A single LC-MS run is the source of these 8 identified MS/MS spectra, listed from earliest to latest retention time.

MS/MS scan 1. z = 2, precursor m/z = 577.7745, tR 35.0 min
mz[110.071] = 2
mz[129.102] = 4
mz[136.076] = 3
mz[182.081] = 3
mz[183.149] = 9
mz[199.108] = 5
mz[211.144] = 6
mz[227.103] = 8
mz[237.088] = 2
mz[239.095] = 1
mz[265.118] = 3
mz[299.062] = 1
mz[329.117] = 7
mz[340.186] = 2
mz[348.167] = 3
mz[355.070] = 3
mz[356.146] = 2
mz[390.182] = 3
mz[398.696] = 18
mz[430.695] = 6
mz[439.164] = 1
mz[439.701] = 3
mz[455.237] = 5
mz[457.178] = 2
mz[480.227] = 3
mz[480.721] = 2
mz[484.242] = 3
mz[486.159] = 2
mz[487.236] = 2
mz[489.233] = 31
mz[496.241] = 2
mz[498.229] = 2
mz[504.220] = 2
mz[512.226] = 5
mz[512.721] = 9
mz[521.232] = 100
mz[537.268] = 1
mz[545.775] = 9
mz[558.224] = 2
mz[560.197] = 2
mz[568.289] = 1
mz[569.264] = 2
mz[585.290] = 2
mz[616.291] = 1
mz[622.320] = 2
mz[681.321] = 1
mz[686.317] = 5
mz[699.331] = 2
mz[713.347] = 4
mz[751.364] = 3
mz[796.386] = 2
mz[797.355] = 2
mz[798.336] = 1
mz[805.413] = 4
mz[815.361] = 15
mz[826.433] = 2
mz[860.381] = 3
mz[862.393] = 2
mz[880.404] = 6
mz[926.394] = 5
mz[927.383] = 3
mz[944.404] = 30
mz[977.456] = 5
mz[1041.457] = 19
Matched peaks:
182.081,y1 +Y
329.117,y2 +M[Oxidation]
457.178,y3 +Q
558.224,y4 +T
686.317,y5 +K
815.361,y6 +E
944.404,y7 +E
1041.457,y8 +P
521.232,y8^2+
211.144,b2 +LP
340.186,b3 +E
826.433,b7
487.236,b8^2+ +M[Oxidation]
265.118,y2-64
439.164,y3-18
622.320,y5-64
751.364,y6-64
797.355,y6-18
798.336,y6-17
880.404,y7-64
926.394,y7-18
927.383,y7-17
977.456,y8-64
489.233,y8-64^2+
512.226,y8-18^2+
512.721,y8-17^2+
183.149,a2
545.775,precursor-64^2+
569.264,precursor-17^2+
199.108,int(PE-28)
227.103,int(PE)
356.146,int(PEE)
484.242,int(PEEK)
585.290,int(PEEKT)
713.347,int(PEEKTQ)
136.076,Imm-Y
Hits:
  LPEEKTQM[Oxidation]Y - 0.99

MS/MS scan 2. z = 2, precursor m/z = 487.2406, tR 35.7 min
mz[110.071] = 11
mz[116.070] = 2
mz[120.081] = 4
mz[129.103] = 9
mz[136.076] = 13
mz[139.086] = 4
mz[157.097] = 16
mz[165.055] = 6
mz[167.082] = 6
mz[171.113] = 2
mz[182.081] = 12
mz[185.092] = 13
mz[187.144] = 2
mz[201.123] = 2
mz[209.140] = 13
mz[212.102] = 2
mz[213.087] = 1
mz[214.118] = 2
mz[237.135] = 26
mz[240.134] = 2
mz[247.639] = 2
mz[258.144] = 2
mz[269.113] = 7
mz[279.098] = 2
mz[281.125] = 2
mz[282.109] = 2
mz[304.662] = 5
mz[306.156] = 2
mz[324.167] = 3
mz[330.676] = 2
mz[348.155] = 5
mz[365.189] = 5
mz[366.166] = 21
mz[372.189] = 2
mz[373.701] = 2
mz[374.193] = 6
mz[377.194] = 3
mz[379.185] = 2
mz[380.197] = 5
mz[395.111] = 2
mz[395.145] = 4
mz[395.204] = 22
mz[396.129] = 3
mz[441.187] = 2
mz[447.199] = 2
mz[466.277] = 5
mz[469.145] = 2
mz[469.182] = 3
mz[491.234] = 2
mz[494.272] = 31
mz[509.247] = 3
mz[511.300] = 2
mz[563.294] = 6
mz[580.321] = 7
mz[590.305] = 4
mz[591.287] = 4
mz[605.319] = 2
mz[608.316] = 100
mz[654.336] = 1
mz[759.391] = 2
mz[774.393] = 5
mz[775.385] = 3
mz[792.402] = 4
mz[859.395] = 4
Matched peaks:
182.081,y1 +Y
269.113,y2 +S
366.166,y3 +P
237.135,b2 +HV
324.167,b3 +S
395.204,b4 +A
494.272,b5 +V
247.639,b5^2+
608.316,b6 +N
304.662,b6^2+
792.402,b8 +PS
348.155,y3-18
306.156,b3-18
377.194,b4-18
590.305,b6-18
591.287,b6-17
774.393,b8-18
209.140,a2
466.277,a5
580.321,a6
157.097,int(PS-28)
167.082,int(PS-18)
171.113,int(AV)
185.092,int(PS)
212.102,int(NP)
214.118,int(VN)
240.134,int(VSA-18)
258.144,int(VSA)
372.189,int(SAVN)
110.071,Imm-H
136.076,Imm-Y
Hits:
  HVSAVNPSY - 0.99

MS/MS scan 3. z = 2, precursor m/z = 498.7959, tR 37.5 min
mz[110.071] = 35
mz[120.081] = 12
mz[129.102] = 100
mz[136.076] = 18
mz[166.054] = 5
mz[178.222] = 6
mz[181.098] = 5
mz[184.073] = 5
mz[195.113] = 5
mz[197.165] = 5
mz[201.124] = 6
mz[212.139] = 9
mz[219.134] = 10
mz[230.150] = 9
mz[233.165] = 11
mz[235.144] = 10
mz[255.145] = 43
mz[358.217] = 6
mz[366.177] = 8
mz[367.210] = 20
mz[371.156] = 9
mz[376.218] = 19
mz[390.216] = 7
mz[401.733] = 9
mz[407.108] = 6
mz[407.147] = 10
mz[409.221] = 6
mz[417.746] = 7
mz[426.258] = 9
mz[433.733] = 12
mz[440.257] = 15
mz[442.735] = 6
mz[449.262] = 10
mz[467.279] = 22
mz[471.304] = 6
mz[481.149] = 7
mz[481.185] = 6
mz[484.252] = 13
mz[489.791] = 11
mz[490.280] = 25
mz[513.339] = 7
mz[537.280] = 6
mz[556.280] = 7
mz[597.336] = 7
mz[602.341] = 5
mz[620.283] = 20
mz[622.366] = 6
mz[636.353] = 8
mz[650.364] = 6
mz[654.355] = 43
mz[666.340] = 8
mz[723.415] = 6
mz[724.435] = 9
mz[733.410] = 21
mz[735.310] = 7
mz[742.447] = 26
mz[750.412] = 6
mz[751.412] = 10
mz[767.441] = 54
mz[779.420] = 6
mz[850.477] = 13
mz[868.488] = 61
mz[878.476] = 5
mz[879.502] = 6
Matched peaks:
255.145,y2 +HV
484.252,y4 +TQ
597.336,y5 +L
654.355,y6 +G
767.441,y7 +L
868.488,y8 +T
230.150,b2 +KT
513.339,b5 +LGL
742.447,b7 +TQ
879.502,b8 +H
440.257,b8^2+
366.177,y3-17
636.353,y6-18
750.412,y7-17
850.477,y8-18
212.139,b2-18
724.435,b7-18
489.791,precursor-18^2+
490.280,precursor-17^2+
110.071,Imm-H
Hits:
  KTLGLTQHV - 0.99

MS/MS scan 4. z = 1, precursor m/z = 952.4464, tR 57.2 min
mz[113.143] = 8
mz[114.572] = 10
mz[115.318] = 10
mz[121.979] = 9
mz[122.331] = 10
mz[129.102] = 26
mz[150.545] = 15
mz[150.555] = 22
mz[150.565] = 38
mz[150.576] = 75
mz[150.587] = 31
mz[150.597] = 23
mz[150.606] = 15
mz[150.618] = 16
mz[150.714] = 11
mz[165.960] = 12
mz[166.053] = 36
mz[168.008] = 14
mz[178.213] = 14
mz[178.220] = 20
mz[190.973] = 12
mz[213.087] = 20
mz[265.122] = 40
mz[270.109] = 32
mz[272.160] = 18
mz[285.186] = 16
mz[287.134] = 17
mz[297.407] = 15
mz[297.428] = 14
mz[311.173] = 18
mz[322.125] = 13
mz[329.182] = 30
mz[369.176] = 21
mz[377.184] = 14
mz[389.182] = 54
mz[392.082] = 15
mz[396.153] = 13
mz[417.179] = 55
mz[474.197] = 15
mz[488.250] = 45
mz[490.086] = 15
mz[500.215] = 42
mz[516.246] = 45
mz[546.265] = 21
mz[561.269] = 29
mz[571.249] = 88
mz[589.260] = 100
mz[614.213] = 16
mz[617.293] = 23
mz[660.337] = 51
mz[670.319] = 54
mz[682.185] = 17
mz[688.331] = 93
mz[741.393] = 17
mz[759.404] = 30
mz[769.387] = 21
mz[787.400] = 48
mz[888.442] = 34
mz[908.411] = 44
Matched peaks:
166.053,y1 +M[Oxidation]
265.122,y2 +V
369.176,b4
516.246,b5 +F
617.293,b6 +T
688.331,b7 +A
787.400,b8 +V
272.160,y3-64
670.319,b7-18
769.387,b8-18
488.250,a5
660.337,a7
759.404,a8
888.442,precursor-64
270.109,int(PDG)
377.184,int(GFTA)
417.179,int(PDGF)
589.260,int(PDGFTA)
Hits:
  VPDGFTAVM[Oxidation] - 0.99

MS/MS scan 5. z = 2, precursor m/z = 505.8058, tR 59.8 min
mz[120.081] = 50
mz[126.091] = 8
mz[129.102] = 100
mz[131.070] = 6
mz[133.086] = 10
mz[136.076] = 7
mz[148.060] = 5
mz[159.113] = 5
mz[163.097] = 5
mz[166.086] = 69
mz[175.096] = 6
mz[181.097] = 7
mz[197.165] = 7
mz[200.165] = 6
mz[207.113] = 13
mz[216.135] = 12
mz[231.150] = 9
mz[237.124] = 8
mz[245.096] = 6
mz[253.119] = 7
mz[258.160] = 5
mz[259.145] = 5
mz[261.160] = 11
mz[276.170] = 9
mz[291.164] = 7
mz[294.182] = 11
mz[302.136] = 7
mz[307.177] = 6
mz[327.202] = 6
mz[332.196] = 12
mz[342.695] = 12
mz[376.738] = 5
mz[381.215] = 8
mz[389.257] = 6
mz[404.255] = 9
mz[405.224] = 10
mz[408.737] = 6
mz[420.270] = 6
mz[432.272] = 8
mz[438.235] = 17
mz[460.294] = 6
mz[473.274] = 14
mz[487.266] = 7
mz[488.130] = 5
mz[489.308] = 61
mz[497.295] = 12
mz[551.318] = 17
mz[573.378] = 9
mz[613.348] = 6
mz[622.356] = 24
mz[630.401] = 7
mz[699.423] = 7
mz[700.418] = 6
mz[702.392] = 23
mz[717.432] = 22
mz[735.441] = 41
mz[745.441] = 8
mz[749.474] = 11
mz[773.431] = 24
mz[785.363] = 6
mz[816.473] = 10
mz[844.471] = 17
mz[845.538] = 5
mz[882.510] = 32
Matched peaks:
166.086,y1 +F
294.182,y2 +K
381.215,y3 +S
438.235,y4 +G
551.318,y5 +L
622.356,y6 +A
735.441,y7 +L
882.510,y8 +F
276.170,b2 +KF
389.257,b3 +L
460.294,b4 +A
573.378,b5 +L
630.401,b6 +G
717.432,b7 +S
845.538,b8 +K
258.160,b2-18
259.145,b2-17
699.423,b7-18
497.295,precursor-17^2+
216.135,int(SK)
261.160,int(FL)
332.196,int(FLA)
120.081,Imm-F
Hits:
  KFLALGSKF - 0.99

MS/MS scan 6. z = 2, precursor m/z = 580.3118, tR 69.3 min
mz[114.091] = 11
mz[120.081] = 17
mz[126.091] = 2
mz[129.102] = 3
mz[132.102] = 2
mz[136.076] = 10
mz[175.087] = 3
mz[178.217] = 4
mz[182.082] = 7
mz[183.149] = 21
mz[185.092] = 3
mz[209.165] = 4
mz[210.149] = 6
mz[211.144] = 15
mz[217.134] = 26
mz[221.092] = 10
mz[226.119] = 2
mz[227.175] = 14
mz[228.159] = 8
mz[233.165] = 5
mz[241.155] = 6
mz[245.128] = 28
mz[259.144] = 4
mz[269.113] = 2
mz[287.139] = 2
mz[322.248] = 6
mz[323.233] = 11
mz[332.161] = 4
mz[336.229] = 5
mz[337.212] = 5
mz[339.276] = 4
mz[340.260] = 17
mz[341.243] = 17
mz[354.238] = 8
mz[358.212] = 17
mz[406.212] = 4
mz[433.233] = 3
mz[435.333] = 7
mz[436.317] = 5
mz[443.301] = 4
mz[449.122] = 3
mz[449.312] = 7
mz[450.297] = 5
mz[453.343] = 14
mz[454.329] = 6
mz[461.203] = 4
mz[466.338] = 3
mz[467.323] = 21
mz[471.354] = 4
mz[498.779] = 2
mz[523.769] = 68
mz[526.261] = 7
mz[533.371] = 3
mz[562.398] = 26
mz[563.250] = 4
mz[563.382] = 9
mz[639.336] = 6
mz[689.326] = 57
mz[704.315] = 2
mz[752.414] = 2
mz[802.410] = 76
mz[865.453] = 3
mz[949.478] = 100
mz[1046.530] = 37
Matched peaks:
182.082,y1 +Y
269.113,y2 +S
526.261,y4 +RT
689.326,y5 +Y
802.410,y6 +I
949.478,y7 +F
1046.530,y8 +P
523.769,y8^2+
211.144,b2 +LP
358.212,b3 +F
183.149,a2
217.134,int(PF-28)
245.128,int(PF)
120.081,Imm-F
136.076,Imm-Y
Hits:
  LPFIYRTSY - 0.99

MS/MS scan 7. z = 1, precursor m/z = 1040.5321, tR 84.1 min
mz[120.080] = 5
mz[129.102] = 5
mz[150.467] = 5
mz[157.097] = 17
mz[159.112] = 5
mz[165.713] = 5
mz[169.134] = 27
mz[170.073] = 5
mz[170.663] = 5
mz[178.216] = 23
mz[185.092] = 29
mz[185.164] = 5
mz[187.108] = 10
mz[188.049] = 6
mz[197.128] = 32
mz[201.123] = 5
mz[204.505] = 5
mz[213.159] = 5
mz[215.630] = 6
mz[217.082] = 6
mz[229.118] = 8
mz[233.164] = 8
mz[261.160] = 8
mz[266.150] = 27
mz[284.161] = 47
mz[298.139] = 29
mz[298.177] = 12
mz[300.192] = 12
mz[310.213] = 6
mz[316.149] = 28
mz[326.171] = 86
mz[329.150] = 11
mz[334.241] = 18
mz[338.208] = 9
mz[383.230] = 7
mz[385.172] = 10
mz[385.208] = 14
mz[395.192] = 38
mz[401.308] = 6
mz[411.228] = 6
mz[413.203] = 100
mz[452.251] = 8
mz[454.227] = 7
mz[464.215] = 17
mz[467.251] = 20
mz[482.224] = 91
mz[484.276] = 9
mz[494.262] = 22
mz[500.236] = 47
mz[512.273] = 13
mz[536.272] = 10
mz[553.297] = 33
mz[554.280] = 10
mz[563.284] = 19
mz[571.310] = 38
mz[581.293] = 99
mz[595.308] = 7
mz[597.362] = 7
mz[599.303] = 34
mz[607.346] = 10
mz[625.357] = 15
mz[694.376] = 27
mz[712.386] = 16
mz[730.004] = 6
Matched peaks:
329.150,y2 +FY
185.092,b2 +SP
284.161,b3 +V
413.203,b4 +E
500.236,b5 +S
599.303,b6 +V
712.386,b7 +L
395.192,b4-18
482.224,b5-18
581.293,b6-18
694.376,b7-18
157.097,a2
385.208,a4
571.310,a6
159.112,int(SV-28)
169.134,int(PV-28)
185.164,int(VL-28)
187.108,int(SV)
197.128,int(PV)
201.123,int(VE-28)
213.159,int(VL)
217.082,int(ES)
229.118,int(VE)
233.164,int(LF-28)
261.160,int(LF)
298.139,int(VES-18)
300.192,int(SVL)
316.149,int(VES)
326.171,int(PVE)
512.273,int(PVESV)
625.357,int(PVESVL)
120.080,Imm-F
Hits:
  SPVESVLFY - 0.99

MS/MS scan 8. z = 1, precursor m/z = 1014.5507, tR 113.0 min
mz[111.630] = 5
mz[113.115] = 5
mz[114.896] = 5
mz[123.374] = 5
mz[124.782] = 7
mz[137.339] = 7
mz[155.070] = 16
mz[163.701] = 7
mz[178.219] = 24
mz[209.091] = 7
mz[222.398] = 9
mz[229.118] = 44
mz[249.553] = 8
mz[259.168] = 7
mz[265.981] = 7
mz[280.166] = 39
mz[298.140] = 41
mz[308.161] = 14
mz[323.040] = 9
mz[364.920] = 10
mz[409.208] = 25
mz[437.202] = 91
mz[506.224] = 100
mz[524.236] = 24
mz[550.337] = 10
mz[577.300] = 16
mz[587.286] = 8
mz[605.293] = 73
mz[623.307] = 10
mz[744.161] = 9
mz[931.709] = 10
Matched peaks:
209.091,b2 +[Gln->pyro-Glu]-QP
308.161,b3 +V
437.202,b4 +E
524.236,b5 +S
623.307,b6 +V
506.224,b5-18
605.293,b6-18
280.166,a3
409.208,a4
229.118,int(VE)
Hits:
  [Gln->pyro-Glu]-QPVESVLLF - 0.99

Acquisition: Taxon: Homo sapiens. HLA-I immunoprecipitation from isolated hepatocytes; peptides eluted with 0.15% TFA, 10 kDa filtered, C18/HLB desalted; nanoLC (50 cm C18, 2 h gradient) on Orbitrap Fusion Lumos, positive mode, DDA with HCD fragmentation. Sample conditions: extract: HLA-I bound peptides (immunoprecipitation). Undigested sample; no protease applied. MS instrument: Orbitrap Fusion Lumos | fragmentation: HCD.